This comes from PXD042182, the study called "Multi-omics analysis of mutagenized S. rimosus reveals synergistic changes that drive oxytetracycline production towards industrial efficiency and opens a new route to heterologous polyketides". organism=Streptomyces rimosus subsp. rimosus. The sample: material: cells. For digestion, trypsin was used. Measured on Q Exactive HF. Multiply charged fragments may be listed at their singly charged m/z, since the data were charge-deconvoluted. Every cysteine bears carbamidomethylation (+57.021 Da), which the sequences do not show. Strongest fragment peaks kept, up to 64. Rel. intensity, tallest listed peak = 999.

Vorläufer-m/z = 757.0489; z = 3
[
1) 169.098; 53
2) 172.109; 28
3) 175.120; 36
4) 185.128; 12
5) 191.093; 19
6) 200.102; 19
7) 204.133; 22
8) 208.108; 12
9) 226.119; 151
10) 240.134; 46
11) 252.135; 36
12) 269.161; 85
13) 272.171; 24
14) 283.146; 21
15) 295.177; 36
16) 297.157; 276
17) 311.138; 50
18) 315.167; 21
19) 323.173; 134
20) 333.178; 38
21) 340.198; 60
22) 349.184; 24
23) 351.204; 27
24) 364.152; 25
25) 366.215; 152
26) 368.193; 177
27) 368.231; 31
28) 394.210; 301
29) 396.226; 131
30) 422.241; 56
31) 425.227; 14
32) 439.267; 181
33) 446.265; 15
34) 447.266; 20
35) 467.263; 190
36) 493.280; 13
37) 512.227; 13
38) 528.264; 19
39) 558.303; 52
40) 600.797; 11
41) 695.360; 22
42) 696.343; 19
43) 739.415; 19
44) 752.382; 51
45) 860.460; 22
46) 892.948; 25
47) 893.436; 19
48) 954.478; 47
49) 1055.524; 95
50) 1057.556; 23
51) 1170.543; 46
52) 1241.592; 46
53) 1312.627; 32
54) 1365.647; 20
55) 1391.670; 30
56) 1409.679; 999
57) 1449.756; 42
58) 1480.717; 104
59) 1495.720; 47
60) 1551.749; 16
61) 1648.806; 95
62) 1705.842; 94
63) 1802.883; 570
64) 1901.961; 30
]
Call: APGAAVPGPAAPAADTTTGHGAGTPR, probability 99%
Chemical formula: C96H153N31O33 | Calculated mass: 2268.1247 Da | Error: +0.1 ppm | Matched intensity: 85% | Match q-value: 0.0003 | Protein: histidine kinase (SRIMR7_12860, A0ABY3YZW9) | Protein's organism: Streptomyces rimosus | Order not fixed by the main ion series: A1-P2, G21-T24
Assigned peaks: 169.098 [b(2)], 175.120 [y(1)], 200.102 [int(GAA)], 208.108 [b(3)-H2O], 226.119 [b(3)], 240.134 [int(PAA)], 252.135 [int(PGP)], 269.161 [a(4)], 272.171 [y(2)], 297.157 [b(4)], 323.173 [int(PGPA)], 340.198 [a(5)], 351.204 [int(VPGP)], 368.193 [b(5)], 394.210 [int(PGPAA)], 396.226 [int(PGAAV)], 439.267 [a(6)], 467.263 [b(6)], 493.280 [int(PGAAVP)], 528.264 [y(11)²⁺], 558.303 [y(6)], 695.360 [y(7)], 696.343 [y(15)-H2O²⁺], 752.382 [y(8)], 860.460 [b(11)], 892.948 [y(20)-H2O²⁺], 893.436 [y(20)-NH3²⁺], 954.478 [y(10)], 1055.524 [y(11)], 1170.543 [y(12)], 1241.592 [y(13)], 1312.627 [y(14)], 1391.670 [y(15)-H2O], 1409.679 [y(15)], 1480.717 [y(16)], 1551.749 [y(17)], 1648.806 [y(18)], 1705.842 [y(19)], 1802.883 [y(20)], 1901.961 [y(21)]